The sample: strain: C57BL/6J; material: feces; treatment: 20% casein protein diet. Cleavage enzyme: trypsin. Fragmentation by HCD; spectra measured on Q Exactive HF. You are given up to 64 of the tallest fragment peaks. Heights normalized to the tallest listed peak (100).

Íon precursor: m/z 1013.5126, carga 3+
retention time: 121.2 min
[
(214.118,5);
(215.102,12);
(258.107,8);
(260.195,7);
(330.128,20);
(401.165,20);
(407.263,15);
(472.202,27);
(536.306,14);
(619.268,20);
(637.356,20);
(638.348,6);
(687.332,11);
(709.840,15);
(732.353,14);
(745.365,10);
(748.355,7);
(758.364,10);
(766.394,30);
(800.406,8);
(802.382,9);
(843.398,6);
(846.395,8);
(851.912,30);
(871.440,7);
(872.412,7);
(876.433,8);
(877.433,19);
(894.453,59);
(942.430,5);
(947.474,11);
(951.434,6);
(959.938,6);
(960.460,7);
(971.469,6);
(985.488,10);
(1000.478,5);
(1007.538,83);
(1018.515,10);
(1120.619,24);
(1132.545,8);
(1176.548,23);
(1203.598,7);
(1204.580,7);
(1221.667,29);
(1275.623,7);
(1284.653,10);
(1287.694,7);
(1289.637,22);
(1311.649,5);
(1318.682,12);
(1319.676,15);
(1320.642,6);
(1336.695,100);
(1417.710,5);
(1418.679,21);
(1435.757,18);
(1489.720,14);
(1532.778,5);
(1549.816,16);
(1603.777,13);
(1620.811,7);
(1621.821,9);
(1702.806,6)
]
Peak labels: internal NV at 214.118; b2 at 215.102; internal QE at 258.107; y2 at 260.195; b3 at 330.128; b4 at 401.165; y3 at 407.263; b5 at 472.202; y4 at 536.306; b6 at 619.268; y5 at 637.356; b13 2+ at 709.840; b7 at 732.353; b14 2+ at 745.365; y6 at 766.394; b15 2+ at 802.382; b16-NH3 2+ at 843.398; b8 at 846.395; b16 2+ at 851.912; y7-H2O at 876.433; y7-NH3 at 877.433; y7 at 894.453; b18-NH3 2+ at 951.434; y8 at 1007.538; y9 at 1120.619; b11 at 1176.548; y10 at 1221.667; b12 at 1289.637; y11-H2O at 1318.682; y23 2+ at 1319.676; y11 at 1336.695; b13 at 1418.679; y12 at 1435.757; b14 at 1489.720; y13-NH3 at 1532.778; y13 at 1549.816; b16 at 1702.806
Best candidate: DVDAAFLNKSDLEANVDTLIQETEFLK
Certainty: very high, 99%
PTMs: none
Chemical formula: C134H212N32O48
Cleavages seen: 22 of 26
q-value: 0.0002
Order not fixed by the main ion series: D1-V2, K9-D11, L26-K27